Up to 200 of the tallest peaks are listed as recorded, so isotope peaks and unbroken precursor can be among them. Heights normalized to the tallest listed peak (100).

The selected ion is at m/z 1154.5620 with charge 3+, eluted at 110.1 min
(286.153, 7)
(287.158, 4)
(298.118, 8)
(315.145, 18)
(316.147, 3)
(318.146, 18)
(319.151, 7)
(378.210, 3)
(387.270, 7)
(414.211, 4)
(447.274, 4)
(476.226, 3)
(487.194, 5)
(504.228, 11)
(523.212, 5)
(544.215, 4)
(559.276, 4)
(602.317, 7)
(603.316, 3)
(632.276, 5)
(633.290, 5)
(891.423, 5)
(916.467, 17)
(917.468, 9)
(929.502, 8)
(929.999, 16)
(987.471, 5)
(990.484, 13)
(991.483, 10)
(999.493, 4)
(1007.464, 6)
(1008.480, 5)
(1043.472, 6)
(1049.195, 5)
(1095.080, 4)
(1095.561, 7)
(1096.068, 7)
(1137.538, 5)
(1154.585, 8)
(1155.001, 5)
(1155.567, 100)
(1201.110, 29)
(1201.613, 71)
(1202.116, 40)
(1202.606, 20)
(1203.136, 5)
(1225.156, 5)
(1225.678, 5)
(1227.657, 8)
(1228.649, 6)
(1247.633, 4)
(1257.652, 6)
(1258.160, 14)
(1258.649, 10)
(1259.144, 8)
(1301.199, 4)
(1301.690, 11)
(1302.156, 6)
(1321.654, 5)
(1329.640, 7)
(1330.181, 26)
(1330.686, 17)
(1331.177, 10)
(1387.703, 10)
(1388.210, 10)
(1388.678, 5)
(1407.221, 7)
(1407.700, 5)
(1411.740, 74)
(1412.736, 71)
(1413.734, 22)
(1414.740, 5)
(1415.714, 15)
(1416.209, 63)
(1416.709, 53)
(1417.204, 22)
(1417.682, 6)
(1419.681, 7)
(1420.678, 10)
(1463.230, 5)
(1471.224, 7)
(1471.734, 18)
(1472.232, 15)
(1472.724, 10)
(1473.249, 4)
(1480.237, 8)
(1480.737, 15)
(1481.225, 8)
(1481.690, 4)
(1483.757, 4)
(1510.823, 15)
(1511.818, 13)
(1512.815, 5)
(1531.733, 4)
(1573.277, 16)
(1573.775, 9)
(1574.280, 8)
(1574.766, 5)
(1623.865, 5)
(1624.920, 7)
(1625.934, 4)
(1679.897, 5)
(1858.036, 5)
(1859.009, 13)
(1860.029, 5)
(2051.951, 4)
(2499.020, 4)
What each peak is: internal VW (286.153) | internal WQ (315.145) | internal WQ 13C (316.147) | b3 (318.146) | b3 13C (319.151) | y3 (387.270) | internal VWQ (414.211) | internal PHLV (447.274) | internal WQGD (487.194) | b4 (504.228) | b5 (632.276) | y8 (916.467) | y8 13C (917.468) | y17++ (929.502) | y17++ 13C (929.999) | b10-H2O (1043.472) | y20++ (1095.080) | y22++ (1201.110) | y22++ 13C (1201.613) | y22++ 13C2 (1202.116) | y11 (1227.657) | y11 13C (1228.649) | y23++ (1257.652) | y23++ 13C (1258.160) | y24++ (1301.199) | y24++ 13C (1301.690) | y27-NH3++ (1407.221) | y13 (1411.740) | y13 13C (1412.736) | y13 13C2 (1413.734) | y13 13C3 (1414.740) | y27++ (1415.714) | b27++ (1416.209) | b27++ 13C (1416.709) | b27++ 13C2 (1417.204) | y28-NH3++ (1471.224) | y28-NH3++ 13C (1471.734) | y28-NH3++ 13C2 (1472.232) | y28-NH3++ 13C3 (1472.724) | y14 (1510.823) | y14 13C (1511.818) | y14 13C2 (1512.815) | y15 (1623.865) | y17 (1858.036)
Candidate peptides: {"SMVWQGDGSLPDTTEPHLVPSPTLPSTEDVIR": "90%"}
Modified residues: none
Molecular formula: C151H237N39O52S
Mass error: -5.2 ppm
Matched intensity: 58%
Bond coverage: 15 of 31

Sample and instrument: The specimen is from Cricetulus griseus. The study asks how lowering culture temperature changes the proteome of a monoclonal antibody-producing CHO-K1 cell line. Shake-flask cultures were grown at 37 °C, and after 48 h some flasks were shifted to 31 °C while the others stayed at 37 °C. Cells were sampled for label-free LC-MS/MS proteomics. Sample details: strain: CHO-K1 (monoclonal antibody producing); material: cells; medium: SFM-II; treatment: temperature shift to 31 °C. The enzyme used for digestion was trypsin. Instrument = Orbitrap Eclipse; fragmentation = HCD.